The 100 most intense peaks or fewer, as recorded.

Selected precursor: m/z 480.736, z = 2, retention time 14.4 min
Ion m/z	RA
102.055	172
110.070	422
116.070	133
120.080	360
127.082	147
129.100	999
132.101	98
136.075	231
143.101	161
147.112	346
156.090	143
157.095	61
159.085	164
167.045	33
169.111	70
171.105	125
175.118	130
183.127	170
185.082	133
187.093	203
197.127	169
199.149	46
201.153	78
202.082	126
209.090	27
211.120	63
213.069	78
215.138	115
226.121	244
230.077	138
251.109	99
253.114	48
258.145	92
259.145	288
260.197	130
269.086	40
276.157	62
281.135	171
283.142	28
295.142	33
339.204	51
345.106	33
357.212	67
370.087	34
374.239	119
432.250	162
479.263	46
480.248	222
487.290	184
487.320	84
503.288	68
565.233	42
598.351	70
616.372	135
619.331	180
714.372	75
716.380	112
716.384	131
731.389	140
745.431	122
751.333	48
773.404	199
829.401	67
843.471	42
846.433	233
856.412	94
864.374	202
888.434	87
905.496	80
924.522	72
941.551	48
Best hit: NDDELNKL
Confidence in the match: 99%
Other possibilities: none close
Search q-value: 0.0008
Order not shown by the fragments: none
Fragment matches: [(102.055, "immonium E"), (132.101, "y1+"), (202.082, "a2+"), (230.077, "b2+"), (260.197, "y2+"), (345.106, "b3+"), (357.212, "y3-NH3+"), (374.239, "y3+"), (487.320, "y4+"), (598.351, "y5-H2O+"), (616.372, "y5+"), (714.372, "y6-NH3+"), (731.389, "y6+"), (829.401, "y7-NH3+"), (846.433, "y7+")]

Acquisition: The proteins had been digested by trypsin.